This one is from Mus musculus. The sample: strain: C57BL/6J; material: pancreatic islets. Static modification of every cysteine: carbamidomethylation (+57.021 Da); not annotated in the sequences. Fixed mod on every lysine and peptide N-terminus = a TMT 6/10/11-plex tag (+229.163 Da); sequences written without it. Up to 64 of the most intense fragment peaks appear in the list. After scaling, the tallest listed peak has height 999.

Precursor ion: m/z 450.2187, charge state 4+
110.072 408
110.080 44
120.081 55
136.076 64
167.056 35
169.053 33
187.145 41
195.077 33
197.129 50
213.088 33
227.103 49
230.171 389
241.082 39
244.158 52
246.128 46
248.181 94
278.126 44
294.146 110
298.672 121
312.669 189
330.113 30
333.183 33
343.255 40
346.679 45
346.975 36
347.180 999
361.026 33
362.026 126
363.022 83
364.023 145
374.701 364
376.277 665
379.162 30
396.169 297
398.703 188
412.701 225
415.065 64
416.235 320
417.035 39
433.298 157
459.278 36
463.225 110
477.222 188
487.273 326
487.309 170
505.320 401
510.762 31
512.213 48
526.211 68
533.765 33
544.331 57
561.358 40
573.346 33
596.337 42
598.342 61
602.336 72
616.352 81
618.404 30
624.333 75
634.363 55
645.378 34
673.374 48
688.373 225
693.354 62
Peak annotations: 110.072 is Imm-H | 230.171 is whole tag | 244.158 is y2-H2O++ | 312.669 is b4++ | 347.180 is b5-H3PO4++ | 376.277 is y1 | 396.169 is b5++ | 412.701 is b6-H3PO4++ | 416.235 is b2 | 459.278 is a3 | 477.222 is b7-H3PO4++ | 487.273 is b3 | 487.309 is y2-H2O | 505.320 is y2 | 526.211 is b7++ | 533.765 is b8-H3PO4++ | 596.337 is a4 | 616.352 is y3-H2O | 624.333 is b4 | 634.363 is y3 | 693.354 is b5-H3PO4
Leading candidate: ADAHS[Phospho]MELEEK 99%
Mods: phosphorylation on S5; Monoisotopic mass: 1796.8422 Da; Taxon: Mus musculus; Neutral mass: 1796.846 Da; Residues whose order the peaks leave open: A1-D2, M6-E7